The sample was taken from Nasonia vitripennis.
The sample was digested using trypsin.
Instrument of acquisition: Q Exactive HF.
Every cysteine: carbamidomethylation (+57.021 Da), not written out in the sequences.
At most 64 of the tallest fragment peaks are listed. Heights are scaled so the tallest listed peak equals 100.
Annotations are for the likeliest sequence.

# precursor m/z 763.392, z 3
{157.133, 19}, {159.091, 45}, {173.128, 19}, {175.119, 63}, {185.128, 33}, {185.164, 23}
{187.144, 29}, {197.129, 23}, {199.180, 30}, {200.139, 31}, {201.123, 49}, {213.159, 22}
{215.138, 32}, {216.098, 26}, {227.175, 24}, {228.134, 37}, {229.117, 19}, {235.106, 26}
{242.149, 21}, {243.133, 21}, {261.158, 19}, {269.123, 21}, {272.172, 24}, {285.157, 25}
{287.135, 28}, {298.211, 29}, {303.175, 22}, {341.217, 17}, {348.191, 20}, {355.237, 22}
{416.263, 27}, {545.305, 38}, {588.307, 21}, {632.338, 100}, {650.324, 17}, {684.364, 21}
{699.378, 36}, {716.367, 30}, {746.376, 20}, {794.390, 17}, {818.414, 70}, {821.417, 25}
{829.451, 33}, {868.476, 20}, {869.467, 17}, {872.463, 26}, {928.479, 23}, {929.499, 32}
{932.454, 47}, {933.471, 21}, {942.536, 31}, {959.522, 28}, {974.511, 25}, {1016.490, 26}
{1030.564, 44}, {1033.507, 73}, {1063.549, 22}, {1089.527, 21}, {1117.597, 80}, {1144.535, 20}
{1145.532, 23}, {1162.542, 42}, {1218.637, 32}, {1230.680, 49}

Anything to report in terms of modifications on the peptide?
No reportable modification.

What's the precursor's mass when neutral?
Applying (m/z − 1.00728) × 3 yields 2287.154 Da.

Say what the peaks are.
175.119 y(1)
303.175 y(2)
416.263 y(3)
545.305 y(4)
632.338 y(5)
818.414 y(6)
932.454 y(7)
1033.507 y(8)
1162.542 y(9)
287.135 b(3)
684.364 b(7)
1016.490 y(8)-NH3
1144.535 y(9)-H2O
1145.532 y(9)-NH3
794.390 y(13)-NH3++
269.123 b(3)-H2O
285.157 internal ING
159.091 immonium W

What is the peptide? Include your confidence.
ASQINGILSELETNWSELQR (firm)

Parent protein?
Karst (A0A7M7Q6I3), residues 2636 to 2655 (shared; other genes: 2).

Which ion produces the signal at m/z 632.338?
That's y(5) at m/z 632.338, in other words the last 5 residues (SELQR), charge 1+.